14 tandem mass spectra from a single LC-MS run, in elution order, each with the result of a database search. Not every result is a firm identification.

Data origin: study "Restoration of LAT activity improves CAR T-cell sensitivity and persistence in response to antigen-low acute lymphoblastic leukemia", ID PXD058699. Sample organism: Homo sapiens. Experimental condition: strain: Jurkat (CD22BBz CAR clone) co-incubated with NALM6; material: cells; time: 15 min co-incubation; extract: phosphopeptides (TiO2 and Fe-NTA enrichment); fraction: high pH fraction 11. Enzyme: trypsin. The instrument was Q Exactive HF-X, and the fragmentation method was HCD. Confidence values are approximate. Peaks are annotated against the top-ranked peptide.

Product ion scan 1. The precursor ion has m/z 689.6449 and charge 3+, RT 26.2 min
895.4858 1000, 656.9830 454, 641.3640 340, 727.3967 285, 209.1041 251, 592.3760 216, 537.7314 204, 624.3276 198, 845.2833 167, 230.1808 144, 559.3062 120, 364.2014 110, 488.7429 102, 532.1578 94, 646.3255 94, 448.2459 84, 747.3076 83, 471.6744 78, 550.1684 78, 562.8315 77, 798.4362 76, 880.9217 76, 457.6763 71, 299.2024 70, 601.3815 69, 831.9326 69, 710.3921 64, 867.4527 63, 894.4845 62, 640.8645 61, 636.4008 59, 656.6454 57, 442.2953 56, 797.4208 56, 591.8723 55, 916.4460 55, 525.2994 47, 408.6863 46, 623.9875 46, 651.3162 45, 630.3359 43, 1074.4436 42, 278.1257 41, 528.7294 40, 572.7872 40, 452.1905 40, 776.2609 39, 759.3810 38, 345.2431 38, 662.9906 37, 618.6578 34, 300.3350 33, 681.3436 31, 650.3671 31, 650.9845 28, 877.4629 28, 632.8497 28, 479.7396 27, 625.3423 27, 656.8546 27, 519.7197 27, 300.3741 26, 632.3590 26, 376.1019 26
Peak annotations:
559.3062,y5
630.3359,y6
727.3967,y7
364.2014,y7²⁺
798.4362,y8
895.4858,y9
448.2459,y9²⁺
562.8315,y11²⁺
646.3255,y12²⁺
759.3810,y14²⁺
209.1041,b2
376.1019,b3
550.1684,b5
776.2609,b7
710.3921,y14-H3PO4²⁺
797.4208,y16-H3PO4²⁺
880.9217,y17-H3PO4²⁺
916.4460,y18-H3PO4²⁺
278.1257,b3-H3PO4
452.1905,b5-H3PO4
532.1578,b5-H2O
845.2833,b8-H3PO4
471.6744,b9-H3PO4²⁺
537.7314,b10-H3PO4²⁺
656.9830,prec-H3PO4³⁺
230.1808,int PK[Label:2H(4)]
Likeliest peptide: HAS[Phospho]SSPES[Phospho]PK[Label:2H(4)]PAPAPGSHR[Label:13C(6)], probability 90% or HASSS[Phospho]PES[Phospho]PK[Label:2H(4)]PAPAPGSHR[Label:13C(6)], probability 5%
Same sequence; the site is what is uncertain.

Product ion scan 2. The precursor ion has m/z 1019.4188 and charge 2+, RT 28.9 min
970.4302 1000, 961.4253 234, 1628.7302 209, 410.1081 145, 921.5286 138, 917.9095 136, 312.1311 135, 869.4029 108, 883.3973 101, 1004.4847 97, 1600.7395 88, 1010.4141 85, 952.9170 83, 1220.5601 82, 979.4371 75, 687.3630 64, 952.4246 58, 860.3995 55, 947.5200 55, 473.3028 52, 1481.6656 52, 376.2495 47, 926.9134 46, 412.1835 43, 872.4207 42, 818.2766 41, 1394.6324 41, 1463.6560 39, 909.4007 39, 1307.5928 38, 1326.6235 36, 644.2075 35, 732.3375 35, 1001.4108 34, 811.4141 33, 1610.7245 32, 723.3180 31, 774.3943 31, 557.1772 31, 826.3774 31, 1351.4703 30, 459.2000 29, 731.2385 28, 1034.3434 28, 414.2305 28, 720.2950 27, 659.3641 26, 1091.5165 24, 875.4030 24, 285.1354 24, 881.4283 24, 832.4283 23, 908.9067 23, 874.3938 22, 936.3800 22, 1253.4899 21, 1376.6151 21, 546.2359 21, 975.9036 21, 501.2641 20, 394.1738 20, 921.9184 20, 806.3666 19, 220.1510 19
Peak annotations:
410.1081,y3
557.1772,y4
644.2075,y5
731.2385,y6
818.2766,y7
1034.3434,y9
1351.4703,y12
220.1510,b2
414.2305,b4
501.2641,b5
687.3630,b7
774.3943,b8
1004.4847,b10
1091.5165,b11
1220.5601,b12
1307.5928,b13
1394.6324,b14
1481.6656,b15
1628.7302,b16
883.3973,b17²⁺
312.1311,y3-H3PO4
459.2000,y4-H3PO4
546.2359,y5-H3PO4
720.2950,y7-H3PO4
936.3800,y9-H3PO4
1253.4899,y12-H3PO4
1376.6151,b14-H2O
1463.6560,b15-H2O
1610.7245,b16-H2O
874.3938,b17-H2O²⁺
917.9095,b18-H3PO4²⁺
659.3641,a7
1600.7395,a16
970.4302,prec-H3PO4²⁺
1010.4141,prec-H2O²⁺
285.1354,int FH
Likeliest peptide: R[Label:13C(6)]GGHSSVSTESESSSFHS[Phospho]S, probability 95%

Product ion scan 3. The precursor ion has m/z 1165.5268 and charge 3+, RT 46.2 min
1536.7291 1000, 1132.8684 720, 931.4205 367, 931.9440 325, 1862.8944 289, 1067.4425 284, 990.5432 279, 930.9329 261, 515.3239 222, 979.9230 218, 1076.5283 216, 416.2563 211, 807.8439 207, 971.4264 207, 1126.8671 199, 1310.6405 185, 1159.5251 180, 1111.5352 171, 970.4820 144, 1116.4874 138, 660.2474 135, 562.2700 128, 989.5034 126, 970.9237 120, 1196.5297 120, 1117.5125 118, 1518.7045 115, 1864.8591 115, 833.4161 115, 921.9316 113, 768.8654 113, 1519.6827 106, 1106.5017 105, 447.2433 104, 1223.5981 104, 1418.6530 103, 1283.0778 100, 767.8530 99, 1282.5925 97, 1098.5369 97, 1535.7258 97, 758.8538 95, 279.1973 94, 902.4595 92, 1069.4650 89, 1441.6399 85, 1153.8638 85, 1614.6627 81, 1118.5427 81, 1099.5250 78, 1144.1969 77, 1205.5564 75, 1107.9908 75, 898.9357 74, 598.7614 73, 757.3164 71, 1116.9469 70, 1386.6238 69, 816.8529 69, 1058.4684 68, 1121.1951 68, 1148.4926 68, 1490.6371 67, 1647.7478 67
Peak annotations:
279.1973,y2
416.2563,y3
515.3239,y4
902.4595,y8
989.5034,y9
1076.5283,y10
1223.5981,y11
1310.6405,y12
1536.7291,y14
768.8654,y14²⁺
1862.8944,y17
931.9440,y17²⁺
1106.5017,y20²⁺
1282.5925,y23²⁺
660.2474,b5
1196.5297,b10
598.7614,b10²⁺
816.8529,b14²⁺
979.9230,b17²⁺
1490.6371,b27²⁺
1518.7045,y14-H2O
1519.6827,y14-NH3
1647.7478,y15-NH3
1205.5564,y22-NH3²⁺
447.2433,b4-H3PO4
562.2700,b5-H3PO4
833.4161,b8-H3PO4
970.4820,b9-H3PO4
1098.5369,b10-H3PO4
757.3164,b13-H2O²⁺
1614.6627,b14-H2O
767.8530,b14-H3PO4²⁺
807.8439,b14-H2O²⁺
930.9329,b17-H3PO4²⁺
970.9237,b17-H2O²⁺
971.4264,b17-NH3²⁺
1441.6399,b27-H3PO4²⁺
1132.8684,prec-H3PO4³⁺
1144.1969,prec-CH4SO³⁺
1159.5251,prec-H2O³⁺
Likeliest peptide: R[Label:13C(6)]TNS[Phospho]DSALHQSTM[Oxidation]TPTQPESFSSGSQDVHQK[Label:2H(4)], probability 60% or R[Label:13C(6)]T[Phospho]NSDSALHQSTM[Oxidation]TPTQPESFSSGSQDVHQK[Label:2H(4)], probability 35%
Same sequence; the site is what is uncertain.

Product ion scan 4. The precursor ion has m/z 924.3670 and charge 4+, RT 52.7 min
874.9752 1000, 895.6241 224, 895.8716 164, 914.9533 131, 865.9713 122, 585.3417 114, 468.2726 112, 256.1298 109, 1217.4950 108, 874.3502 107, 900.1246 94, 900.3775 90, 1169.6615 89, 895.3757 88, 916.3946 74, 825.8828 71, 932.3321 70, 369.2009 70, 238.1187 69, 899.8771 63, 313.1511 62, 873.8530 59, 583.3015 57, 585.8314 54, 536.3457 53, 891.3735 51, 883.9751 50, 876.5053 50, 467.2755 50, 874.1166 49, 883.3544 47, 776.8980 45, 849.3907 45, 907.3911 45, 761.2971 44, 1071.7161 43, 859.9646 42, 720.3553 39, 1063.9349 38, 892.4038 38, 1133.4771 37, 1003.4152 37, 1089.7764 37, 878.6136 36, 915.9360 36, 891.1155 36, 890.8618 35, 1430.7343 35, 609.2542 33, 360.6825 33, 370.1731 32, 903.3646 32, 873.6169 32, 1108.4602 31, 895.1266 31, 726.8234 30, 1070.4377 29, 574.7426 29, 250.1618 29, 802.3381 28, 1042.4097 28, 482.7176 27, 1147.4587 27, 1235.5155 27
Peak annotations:
369.2009,y3
468.2726,y4
583.3015,y5
720.3553,y6
360.6825,y6²⁺
849.3907,y7
482.7176,y8²⁺
932.3321,y16²⁺
256.1298,b3
313.1511,b4
370.1731,b5
726.8234,b18²⁺
916.3946,b21²⁺
574.7426,y10-H3PO4²⁺
1235.5155,y11-H3PO4
883.3544,y16-H3PO4²⁺
238.1187,b3-H2O
1070.4377,b14-H2O
907.3911,b21-H2O²⁺
899.8771,prec-H3PO4⁴⁺
900.1246,prec-H3PO4⁴⁺ M+1
900.3775,prec-H3PO4⁴⁺ M+2
Likeliest peptide: SPAGGGGSGASSTNGGLHYSEPESGC[Carbamidomethyl]SS[Phospho]DDEHDVGMR[Label:13C(6)], probability 75% or SPAGGGGSGASSTNGGLHYSEPESGC[Carbamidomethyl]S[Phospho]SDDEHDVGMR[Label:13C(6)], probability 10%
Same sequence; the site is what is uncertain.

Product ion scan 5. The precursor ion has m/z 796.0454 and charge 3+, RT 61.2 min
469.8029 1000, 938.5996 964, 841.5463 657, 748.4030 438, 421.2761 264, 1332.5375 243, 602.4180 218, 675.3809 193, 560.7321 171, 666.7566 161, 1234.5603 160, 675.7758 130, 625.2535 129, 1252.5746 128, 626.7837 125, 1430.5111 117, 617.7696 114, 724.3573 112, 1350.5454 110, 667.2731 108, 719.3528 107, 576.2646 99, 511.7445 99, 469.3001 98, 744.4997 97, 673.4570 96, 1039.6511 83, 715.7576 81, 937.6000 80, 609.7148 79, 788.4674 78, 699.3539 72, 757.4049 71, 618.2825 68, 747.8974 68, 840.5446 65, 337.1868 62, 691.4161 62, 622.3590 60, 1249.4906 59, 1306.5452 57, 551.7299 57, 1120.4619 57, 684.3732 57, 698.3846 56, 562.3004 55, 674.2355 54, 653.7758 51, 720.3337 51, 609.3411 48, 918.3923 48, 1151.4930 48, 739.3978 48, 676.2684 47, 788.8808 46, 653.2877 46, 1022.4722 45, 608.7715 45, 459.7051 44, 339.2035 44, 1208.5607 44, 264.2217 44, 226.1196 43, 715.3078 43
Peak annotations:
264.2217,y2
602.4180,y5
673.4570,y6
744.4997,y7
841.5463,y8
421.2761,y8²⁺
938.5996,y9
469.8029,y9²⁺
1039.6511,y10
720.3337,b5
609.7148,b9²⁺
674.2355,b10²⁺
622.3590,b5-H3PO4
918.3923,b7-H3PO4
459.7051,b7-H3PO4²⁺
1120.4619,b9-H3PO4
560.7321,b9-H3PO4²⁺
1249.4906,b10-H3PO4
625.2535,b10-H3PO4²⁺
1350.5454,b11-H3PO4
1430.5111,b11-H2O
675.7758,b11-H3PO4²⁺
715.7576,b11-H2O²⁺
226.1196,int PQ
337.1868,int PPAA
339.2035,int PQL
562.3004,int PPAAPQ
Likeliest peptide: K[Label:2H(4)]R[Label:13C(6)]ES[Phospho]ES[Phospho]ESDETPPAAPQLIK[Label:2H(4)], probability 90% or K[Label:2H(4)]R[Label:13C(6)]ES[Phospho]ESES[Phospho]DETPPAAPQLIK[Label:2H(4)], probability 10%
Same sequence; the site is what is uncertain.

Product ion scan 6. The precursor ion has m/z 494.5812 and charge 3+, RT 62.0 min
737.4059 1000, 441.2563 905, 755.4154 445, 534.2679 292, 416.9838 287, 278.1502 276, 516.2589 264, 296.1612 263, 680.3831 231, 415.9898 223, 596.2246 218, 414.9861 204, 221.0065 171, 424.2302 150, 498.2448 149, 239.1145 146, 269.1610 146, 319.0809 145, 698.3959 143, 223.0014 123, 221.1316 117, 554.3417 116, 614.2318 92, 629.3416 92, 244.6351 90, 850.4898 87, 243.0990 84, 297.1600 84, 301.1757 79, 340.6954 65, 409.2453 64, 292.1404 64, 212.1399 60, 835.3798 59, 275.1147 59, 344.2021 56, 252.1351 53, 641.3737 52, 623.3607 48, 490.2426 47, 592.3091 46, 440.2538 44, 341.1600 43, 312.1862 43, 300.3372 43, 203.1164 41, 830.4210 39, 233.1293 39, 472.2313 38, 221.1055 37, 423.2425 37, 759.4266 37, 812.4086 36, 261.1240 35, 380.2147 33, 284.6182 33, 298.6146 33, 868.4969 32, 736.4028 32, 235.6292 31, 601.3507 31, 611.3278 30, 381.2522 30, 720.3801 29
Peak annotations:
344.2021,y2
441.2563,y3
221.1316,y3²⁺
554.3417,y4
641.3737,y5
698.3959,y6
755.4154,y7
868.4969,y8
319.0809,b2
614.2318,b5
423.2425,y3-H2O
424.2302,y3-NH3
269.1610,y4-NH3²⁺
623.3607,y5-H2O
312.1862,y5-H2O²⁺
680.3831,y6-H2O
340.6954,y6-H2O²⁺
737.4059,y7-H2O
850.4898,y8-H2O
221.1055,b2-H3PO4
516.2589,b5-H3PO4
596.2246,b5-H2O
298.6146,b5-H2O²⁺
629.3416,b6-H3PO4
830.4210,b9-H3PO4
233.1293,int PY-CO
261.1240,int PY
278.1502,int PPT-H2O
296.1612,int PPT
409.2453,int PPTI
Likeliest peptide: HT[Phospho]PPTIGGSLPYR[Label:13C(6)], probability 85% or HTPPT[Phospho]IGGSLPYR[Label:13C(6)], probability 10% or HTPPTIGGS[Phospho]LPYR[Label:13C(6)], probability 5%
Same sequence; the site is what is uncertain.

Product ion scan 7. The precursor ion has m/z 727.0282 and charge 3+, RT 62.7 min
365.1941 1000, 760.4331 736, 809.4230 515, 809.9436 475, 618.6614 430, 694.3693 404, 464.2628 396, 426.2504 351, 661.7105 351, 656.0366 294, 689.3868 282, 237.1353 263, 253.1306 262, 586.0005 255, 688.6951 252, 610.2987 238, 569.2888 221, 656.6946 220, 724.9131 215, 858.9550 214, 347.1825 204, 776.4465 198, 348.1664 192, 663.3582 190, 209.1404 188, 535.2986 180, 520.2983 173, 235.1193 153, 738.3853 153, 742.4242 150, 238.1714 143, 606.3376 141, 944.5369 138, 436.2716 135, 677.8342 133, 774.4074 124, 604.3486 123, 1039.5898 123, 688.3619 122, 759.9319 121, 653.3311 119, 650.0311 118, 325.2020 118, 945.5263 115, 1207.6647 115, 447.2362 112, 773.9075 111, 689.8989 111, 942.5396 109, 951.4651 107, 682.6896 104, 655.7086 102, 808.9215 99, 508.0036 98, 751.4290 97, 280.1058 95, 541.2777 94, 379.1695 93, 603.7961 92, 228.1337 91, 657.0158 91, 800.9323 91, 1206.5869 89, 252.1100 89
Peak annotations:
238.1714,y2
325.2020,y3
426.2504,y4
541.2777,y5
760.4331,y7
569.2888,y10²⁺
228.1337,b2
365.1941,b3
464.2628,b4
535.2986,b5
606.3376,b6
663.3582,b7
776.4465,b8
610.2987,y6-H2O
742.4242,y7-H2O
942.5396,y9-H3PO4
1039.5898,y10-H3PO4
520.2983,y10-H3PO4²⁺
1206.5869,y11-H3PO4
603.7961,y11-H3PO4²⁺
653.3311,y12-H3PO4²⁺
738.3853,y14-H3PO4²⁺
773.9075,y15-H3PO4²⁺
809.4230,y16-H3PO4²⁺
858.9550,y17-H3PO4²⁺
347.1825,b3-H2O
348.1664,b3-NH3
447.2362,b4-NH3
944.5369,b10-H3PO4
694.3693,prec-H3PO4³⁺
209.1404,int HV-CO
237.1353,int HV
252.1100,int NH
774.4074,y15-H3PO4²⁺ M+1
Likeliest peptide: LNHVAAGLVS[Phospho]PS[Phospho]LK[Label:2H(4)]SDTSSK[Label:2H(4)], probability 85% or LNHVAAGLVS[Phospho]PSLK[Label:2H(4)]S[Phospho]DTSSK[Label:2H(4)], probability 10%
Same sequence; the site is what is uncertain.

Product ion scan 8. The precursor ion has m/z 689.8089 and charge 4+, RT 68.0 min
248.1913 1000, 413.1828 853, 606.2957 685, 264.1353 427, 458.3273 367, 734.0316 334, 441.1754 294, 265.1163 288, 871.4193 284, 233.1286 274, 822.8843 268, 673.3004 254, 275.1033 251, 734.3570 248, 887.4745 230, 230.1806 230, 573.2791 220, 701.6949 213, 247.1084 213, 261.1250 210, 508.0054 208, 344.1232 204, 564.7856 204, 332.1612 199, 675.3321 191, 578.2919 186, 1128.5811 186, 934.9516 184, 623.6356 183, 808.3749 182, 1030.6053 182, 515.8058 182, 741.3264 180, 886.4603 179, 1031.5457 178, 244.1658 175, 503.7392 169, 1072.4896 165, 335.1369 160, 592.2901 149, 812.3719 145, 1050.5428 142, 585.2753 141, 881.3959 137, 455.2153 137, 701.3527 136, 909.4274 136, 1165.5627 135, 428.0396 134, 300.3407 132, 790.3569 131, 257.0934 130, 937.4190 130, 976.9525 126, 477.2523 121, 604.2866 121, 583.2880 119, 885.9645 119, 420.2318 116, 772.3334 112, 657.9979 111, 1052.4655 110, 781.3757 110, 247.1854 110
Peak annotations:
248.1913,y2
458.3273,y4
1128.5811,y10
564.7856,y10²⁺
934.9516,y16²⁺
623.6356,y16³⁺
734.0316,y19³⁺
230.1806,y2-H2O
1030.6053,y10-H3PO4
515.8058,y10-H3PO4²⁺
701.3527,y12-H2O²⁺
885.9645,y16-H3PO4²⁺
275.1033,b2-H2O
265.1163,a2
332.1612,int PYA
741.3264,int PSHQQY
886.4603,y16-H3PO4²⁺ M+1
Likeliest peptide: EYS[Phospho]PPYAPSHQQYPPSHAT[Phospho]PLPK[Label:2H(4)], probability 40% or EYS[Phospho]PPYAPSHQQYPPS[Phospho]HATPLPK[Label:2H(4)], probability 15%
Same sequence; the site is what is uncertain.

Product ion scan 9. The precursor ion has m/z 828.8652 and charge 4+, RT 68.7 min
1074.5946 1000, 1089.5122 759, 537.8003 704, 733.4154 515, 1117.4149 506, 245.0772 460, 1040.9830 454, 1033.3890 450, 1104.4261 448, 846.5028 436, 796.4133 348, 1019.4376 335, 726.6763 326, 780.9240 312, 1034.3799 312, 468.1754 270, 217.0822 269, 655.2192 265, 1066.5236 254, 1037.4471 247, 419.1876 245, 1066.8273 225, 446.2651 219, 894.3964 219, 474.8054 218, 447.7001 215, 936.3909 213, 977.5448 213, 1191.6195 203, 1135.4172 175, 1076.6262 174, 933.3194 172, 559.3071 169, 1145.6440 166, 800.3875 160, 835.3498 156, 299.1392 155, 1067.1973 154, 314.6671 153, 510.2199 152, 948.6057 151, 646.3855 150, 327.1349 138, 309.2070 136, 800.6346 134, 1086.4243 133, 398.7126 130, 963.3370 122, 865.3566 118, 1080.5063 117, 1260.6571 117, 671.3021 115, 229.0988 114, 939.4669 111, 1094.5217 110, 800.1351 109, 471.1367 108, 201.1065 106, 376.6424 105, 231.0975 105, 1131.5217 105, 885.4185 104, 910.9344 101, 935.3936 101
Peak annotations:
309.2070,y3
446.2651,y4
646.3855,y6
733.4154,y7
846.5028,y8
977.5448,y9
1074.5946,y10
537.8003,y10²⁺
1145.6440,y11
1260.6571,y12
1040.9830,y20²⁺
1089.5122,y21²⁺
726.6763,y21³⁺
963.3370,b8
1034.3799,b9
1135.4172,b10
1080.5063,y21-H2O²⁺
1131.5217,y22-NH3²⁺
471.1367,b4-H3PO4
655.2192,b6-H3PO4
376.6424,b7-H3PO4²⁺
865.3566,b8-H3PO4
936.3909,b9-H3PO4
1037.4471,b10-H3PO4
1117.4149,b10-H2O
201.1065,int PM-CO
229.0988,int PM
Likeliest peptide: S[Phospho]PHS[Phospho]PSPIATPPSQSSSC[Carbamidomethyl]SDAPMLSTVHSAK[Label:2H(4)], probability 70% or SPHS[Phospho]PS[Phospho]PIATPPSQSSSC[Carbamidomethyl]SDAPMLSTVHSAK[Label:2H(4)], probability 20% or S[Phospho]PHSPS[Phospho]PIATPPSQSSSC[Carbamidomethyl]SDAPMLSTVHSAK[Label:2H(4)], probability 10%
Same sequence; the site is what is uncertain.

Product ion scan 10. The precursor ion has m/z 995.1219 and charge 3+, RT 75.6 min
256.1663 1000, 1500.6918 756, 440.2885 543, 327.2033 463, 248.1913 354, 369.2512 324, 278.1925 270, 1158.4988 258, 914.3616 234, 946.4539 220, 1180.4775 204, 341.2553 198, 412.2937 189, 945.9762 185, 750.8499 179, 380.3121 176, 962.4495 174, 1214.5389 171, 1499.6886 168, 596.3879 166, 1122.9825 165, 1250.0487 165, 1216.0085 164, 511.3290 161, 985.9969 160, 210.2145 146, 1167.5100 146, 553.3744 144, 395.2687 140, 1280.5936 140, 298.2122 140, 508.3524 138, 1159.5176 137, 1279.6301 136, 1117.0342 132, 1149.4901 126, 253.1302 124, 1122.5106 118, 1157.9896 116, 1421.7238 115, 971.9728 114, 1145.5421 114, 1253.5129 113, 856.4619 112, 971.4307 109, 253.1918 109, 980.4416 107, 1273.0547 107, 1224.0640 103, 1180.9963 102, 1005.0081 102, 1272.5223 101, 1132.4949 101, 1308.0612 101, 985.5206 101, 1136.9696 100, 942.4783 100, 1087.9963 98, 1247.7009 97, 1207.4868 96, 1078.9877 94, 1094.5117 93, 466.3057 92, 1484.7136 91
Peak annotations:
248.1913,y2
380.3121,y3
596.3879,y5
856.4619,y7
985.5206,y8
1145.5421,y9
1500.6918,y12
750.8499,y12²⁺
1136.9696,y19²⁺
1180.4775,y20²⁺
1216.0085,y21²⁺
1272.5223,y22²⁺
1308.0612,y23²⁺
256.1663,b3
369.2512,b4
440.2885,b5
553.3744,b6
1207.4868,y21-NH3²⁺
341.2553,a4
412.2937,a5
962.4495,prec-H3PO4³⁺
298.2122,int LAL
327.2033,int AALA
Likeliest peptide: LAALALASSENSSST[Phospho]PEEC[Carbamidomethyl]EEMSEK[Label:2H(4)]PK[Label:2H(4)], probability 25% or LAALALASSENSS[Phospho]STPEEC[Carbamidomethyl]EEMSEK[Label:2H(4)]PK[Label:2H(4)], probability 20% or LAALALASSENS[Phospho]SSTPEEC[Carbamidomethyl]EEMSEK[Label:2H(4)]PK[Label:2H(4)], probability 20% or LAALALASS[Phospho]ENSSSTPEEC[Carbamidomethyl]EEMSEK[Label:2H(4)]PK[Label:2H(4)], probability 15%
Same sequence; the site is what is uncertain.

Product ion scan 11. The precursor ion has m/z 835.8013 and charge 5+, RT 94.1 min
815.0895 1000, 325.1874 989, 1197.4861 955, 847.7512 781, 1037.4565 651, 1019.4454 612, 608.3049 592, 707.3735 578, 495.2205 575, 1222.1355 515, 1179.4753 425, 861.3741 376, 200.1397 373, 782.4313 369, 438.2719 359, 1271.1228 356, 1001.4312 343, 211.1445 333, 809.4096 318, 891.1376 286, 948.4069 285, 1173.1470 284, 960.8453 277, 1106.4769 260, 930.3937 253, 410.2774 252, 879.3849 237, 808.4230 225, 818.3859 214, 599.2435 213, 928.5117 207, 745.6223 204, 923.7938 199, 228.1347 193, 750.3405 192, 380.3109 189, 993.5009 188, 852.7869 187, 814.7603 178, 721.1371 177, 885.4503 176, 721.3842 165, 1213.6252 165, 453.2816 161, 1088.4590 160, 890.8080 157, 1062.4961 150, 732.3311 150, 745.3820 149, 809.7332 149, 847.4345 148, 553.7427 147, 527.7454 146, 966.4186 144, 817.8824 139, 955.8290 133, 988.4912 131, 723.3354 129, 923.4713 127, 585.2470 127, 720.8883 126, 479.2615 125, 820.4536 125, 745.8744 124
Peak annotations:
380.3109,y3
453.2816,y7²⁺
1271.1228,y21²⁺
847.7512,y21³⁺
885.4503,y22³⁺
923.4713,y23³⁺
993.5009,y25³⁺
750.3405,b7
879.3849,b8
966.4186,b9
1037.4565,b10
1197.4861,b11
599.2435,b11²⁺
817.8824,b15²⁺
1222.1355,y21-H3PO4²⁺
732.3311,b7-H2O
861.3741,b8-H2O
948.4069,b9-H2O
1019.4454,b10-H2O
1179.4753,b11-H2O
325.1874,int PLN
438.2719,int PLNL
495.2205,int DHLE
818.3859,b15²⁺ M+1
Likeliest peptide: EGPTDHLESAC[Carbamidomethyl]PLNLPLQNNHTAADMYLS[Phospho]PVR[Label:13C(6)]S[Phospho]PK[Label:2H(4)]K[Label:2H(4)], probability 65% or EGPTDHLESAC[Carbamidomethyl]PLNLPLQNNHT[Phospho]AADMYLSPVR[Label:13C(6)]S[Phospho]PK[Label:2H(4)]K[Label:2H(4)], probability 15% or EGPTDHLESAC[Carbamidomethyl]PLNLPLQNNHTAADMY[Phospho]LSPVR[Label:13C(6)]S[Phospho]PK[Label:2H(4)]K[Label:2H(4)], probability 10%
Same sequence; the site is what is uncertain.

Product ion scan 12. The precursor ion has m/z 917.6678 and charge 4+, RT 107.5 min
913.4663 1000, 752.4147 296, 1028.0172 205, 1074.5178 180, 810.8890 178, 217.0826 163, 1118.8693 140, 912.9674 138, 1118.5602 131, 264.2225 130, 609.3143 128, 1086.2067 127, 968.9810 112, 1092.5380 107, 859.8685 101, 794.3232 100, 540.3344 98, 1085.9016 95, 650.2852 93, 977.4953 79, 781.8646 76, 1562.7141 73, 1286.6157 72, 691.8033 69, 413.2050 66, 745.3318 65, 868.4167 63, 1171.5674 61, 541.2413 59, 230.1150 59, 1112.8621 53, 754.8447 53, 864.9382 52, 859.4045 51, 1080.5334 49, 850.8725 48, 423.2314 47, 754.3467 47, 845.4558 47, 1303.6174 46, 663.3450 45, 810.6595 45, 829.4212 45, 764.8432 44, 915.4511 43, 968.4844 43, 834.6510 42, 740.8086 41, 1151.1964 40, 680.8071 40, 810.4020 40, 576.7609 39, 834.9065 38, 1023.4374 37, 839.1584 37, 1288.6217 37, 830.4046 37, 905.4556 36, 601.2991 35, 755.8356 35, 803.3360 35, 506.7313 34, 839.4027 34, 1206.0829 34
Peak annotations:
264.2225,y2
540.3344,y4
752.4147,y6
829.4212,y13²⁺
864.9382,y14²⁺
913.4663,y15²⁺
609.3143,y15³⁺
977.4953,y16²⁺
1028.0172,y17²⁺
1092.5380,y18²⁺
1171.5674,y20²⁺
1151.1964,y29³⁺
217.0826,b2
968.4844,y16-H2O²⁺
968.9810,y16-NH3²⁺
1206.0829,y21-H3PO4²⁺
230.1150,int TQ
Likeliest peptide: TDPS[Phospho]LDLHSLS[Phospho]SAETQPAQEELR[Label:13C(6)]EDPDFEIK[Label:2H(4)], probability 40% or TDPSLDLHS[Phospho]LS[Phospho]SAETQPAQEELR[Label:13C(6)]EDPDFEIK[Label:2H(4)], probability 25% or TDPS[Phospho]LDLHSLSS[Phospho]AETQPAQEELR[Label:13C(6)]EDPDFEIK[Label:2H(4)], probability 10% or TDPS[Phospho]LDLHS[Phospho]LSSAETQPAQEELR[Label:13C(6)]EDPDFEIK[Label:2H(4)], probability 10%
Same sequence; the site is what is uncertain.

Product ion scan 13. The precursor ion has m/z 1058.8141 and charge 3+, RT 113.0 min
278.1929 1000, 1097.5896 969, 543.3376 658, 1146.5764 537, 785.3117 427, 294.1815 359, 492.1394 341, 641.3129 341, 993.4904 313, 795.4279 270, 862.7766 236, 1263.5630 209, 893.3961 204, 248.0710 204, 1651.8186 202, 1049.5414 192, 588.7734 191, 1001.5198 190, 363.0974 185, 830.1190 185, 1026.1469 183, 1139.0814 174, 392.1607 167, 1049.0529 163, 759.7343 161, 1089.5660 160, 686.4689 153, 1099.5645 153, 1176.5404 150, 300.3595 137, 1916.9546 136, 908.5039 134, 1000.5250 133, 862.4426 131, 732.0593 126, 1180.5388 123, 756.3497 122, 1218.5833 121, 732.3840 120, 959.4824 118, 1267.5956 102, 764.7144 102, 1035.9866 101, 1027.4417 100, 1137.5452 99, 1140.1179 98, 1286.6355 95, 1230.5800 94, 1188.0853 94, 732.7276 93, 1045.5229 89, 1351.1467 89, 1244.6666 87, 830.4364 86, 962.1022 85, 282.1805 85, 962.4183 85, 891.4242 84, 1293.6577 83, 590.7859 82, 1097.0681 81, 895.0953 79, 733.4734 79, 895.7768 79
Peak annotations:
278.1929,y2
641.3129,y5
756.3497,y6
893.3961,y7
1146.5764,y20²⁺
248.0710,b2
363.0974,b3
492.1394,b4
543.3376,y5-H3PO4
795.4279,y7-H3PO4
908.5039,y8-H3PO4
1000.5250,y18-H3PO4²⁺
1049.0529,y19-H3PO4²⁺
1097.5896,y20-H3PO4²⁺
1188.0853,y21-H3PO4²⁺
785.3117,b7-H3PO4
1035.9866,b19-H3PO4²⁺
1218.5833,b22-H3PO4²⁺
1026.1469,prec-H3PO4³⁺
392.1607,int PLT[Phospho]
Likeliest peptide: SC[Carbamidomethyl]DEPLT[Phospho]PPPHSPTSMLQLIHDPVS[Phospho]PR[Label:13C(6)], probability 90%

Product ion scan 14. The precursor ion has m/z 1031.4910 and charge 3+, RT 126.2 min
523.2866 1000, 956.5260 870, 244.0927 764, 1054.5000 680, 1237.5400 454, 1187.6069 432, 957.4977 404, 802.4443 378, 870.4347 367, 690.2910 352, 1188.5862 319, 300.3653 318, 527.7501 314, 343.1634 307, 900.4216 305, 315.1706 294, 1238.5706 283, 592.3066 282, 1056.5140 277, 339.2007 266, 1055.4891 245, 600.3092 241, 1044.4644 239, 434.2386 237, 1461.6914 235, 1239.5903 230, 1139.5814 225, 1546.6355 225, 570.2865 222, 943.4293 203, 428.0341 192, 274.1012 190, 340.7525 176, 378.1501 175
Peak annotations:
339.2007,y3
523.2866,y5
690.2910,y6
900.4216,y8
1054.5000,y10
527.7501,y10²⁺
244.0927,b3
343.1634,b4
570.2865,b7
870.4347,b10
1187.6069,b13
592.3066,y6-H3PO4
802.4443,y8-H3PO4
956.5260,y10-H3PO4
1237.5400,y12-H3PO4
1056.5140,b12-H2O
Likeliest peptide: DAGVGGLTQAGFLSGELALNS[Phospho]PGPLS[Phospho]PSGMK[Label:2H(4)], probability 85%